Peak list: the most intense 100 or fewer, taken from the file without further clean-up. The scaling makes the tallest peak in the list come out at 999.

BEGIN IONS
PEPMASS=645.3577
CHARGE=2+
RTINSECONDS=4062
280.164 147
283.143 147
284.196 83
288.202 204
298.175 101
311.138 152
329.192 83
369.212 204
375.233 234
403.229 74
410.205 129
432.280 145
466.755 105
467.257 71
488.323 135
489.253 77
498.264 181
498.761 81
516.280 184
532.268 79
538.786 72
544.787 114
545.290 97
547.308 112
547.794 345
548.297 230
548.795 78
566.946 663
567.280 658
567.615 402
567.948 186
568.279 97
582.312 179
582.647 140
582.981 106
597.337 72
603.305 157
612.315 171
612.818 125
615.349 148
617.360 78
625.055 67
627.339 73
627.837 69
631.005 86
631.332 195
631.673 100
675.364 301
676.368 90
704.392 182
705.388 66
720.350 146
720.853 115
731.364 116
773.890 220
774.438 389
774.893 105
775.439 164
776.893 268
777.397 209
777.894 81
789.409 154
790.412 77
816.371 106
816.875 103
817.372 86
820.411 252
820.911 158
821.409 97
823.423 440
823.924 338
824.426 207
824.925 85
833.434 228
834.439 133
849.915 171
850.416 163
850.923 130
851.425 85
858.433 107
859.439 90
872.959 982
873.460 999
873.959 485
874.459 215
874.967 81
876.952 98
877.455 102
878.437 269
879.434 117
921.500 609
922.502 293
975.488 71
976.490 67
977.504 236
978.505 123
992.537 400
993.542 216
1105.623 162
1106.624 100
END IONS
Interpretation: PSIAFVQDTIAK
Match confidence: high, 99%
Also possible: none
Modifications: none; Formula: C59H96N14O18; Monoisotopic mass: 1288.7027 Da; Mass error: -1.4 ppm; Stretches of unproven order: P1-S2, T9-K12
Identified fragments:
432.280  y4
547.308  y5
675.364  y6
774.438  y7
921.500  y8
992.537  y9
1105.623  y10
298.175  b3
369.212  b4
516.280  b5
615.349  b6
858.433  b8
280.164  b3-H2O
498.264  b5-H2O
597.337  b6-H2O
676.368  y6 iso1
775.439  y7 iso1
859.439  b8 iso1
922.502  y8 iso1
993.542  y9 iso1
1106.624  y10 iso1

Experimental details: The proteins were cleaved with trypsin. Fragmentation by CID; spectra measured on LTQ Orbitrap Velos.